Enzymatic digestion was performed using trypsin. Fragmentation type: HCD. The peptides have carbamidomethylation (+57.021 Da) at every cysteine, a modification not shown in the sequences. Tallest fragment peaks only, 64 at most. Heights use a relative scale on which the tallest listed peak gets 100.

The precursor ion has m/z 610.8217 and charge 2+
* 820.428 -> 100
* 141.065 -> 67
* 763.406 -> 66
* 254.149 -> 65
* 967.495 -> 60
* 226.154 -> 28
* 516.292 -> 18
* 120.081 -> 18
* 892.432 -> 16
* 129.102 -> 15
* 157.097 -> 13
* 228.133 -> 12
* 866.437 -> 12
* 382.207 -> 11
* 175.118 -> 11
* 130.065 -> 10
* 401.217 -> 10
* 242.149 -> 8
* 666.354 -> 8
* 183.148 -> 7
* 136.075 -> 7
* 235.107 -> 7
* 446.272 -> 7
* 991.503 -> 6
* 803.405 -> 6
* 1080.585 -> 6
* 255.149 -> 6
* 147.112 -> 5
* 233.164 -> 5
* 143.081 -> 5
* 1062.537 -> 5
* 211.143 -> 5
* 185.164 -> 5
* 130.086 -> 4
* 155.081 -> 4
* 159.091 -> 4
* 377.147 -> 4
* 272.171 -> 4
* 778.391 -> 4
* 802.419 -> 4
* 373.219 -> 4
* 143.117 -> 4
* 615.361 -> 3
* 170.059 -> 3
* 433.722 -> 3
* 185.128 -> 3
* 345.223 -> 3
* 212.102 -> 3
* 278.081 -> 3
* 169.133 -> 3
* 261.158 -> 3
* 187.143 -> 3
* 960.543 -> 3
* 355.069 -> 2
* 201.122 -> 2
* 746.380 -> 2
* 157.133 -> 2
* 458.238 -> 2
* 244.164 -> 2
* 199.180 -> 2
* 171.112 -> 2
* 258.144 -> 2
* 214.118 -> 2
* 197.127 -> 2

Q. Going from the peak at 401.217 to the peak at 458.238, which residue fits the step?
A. Observed 57.021, residue mass 57.021, matched to glycine (G).

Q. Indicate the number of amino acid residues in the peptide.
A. Number of residues: 11.

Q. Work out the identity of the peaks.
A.
| m/z | ion |
|---|---|
| 175.118 | y1 +R |
| 345.223 | y3 +GI |
| 446.272 | y4 +T |
| 666.354 | y6 +GY |
| 763.406 | y7 +P |
| 382.207 | y7^2 |
| 820.428 | y8 +G |
| 967.495 | y9 +F |
| 1080.585 | y10 +L |
| 141.065 | b1 +[Carbamyl]-P |
| 254.149 | b2 +L |
| 401.217 | b3 +F |
| 458.238 | b4 +G |
| 746.380 | y7-NH3 |
| 802.419 | y8-H2O |
| 803.405 | y8-NH3 |
| 226.154 | a2 |
| 373.219 | a3 |
| 143.117 | internal GI-CO |
| 155.081 | internal GP |
| 171.112 | internal GI |
| 212.102 | internal GPG |
| 233.164 | internal LF-CO |
| 261.158 | internal LF |
| 120.081 | F immonium |
| 136.075 | Y immonium |

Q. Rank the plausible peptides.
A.
  [Carbamyl]-PLFGPGYTGIR | secure

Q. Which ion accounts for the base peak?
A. Ion: y8. m/z: 820.428. Corresponds to the last 8 residues (GPGYTGIR), charge 1+.

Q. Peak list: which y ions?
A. y1, y3, y4, y6, y7, y8, y9 and y10.

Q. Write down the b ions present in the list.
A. b1, b2, b3 and b4.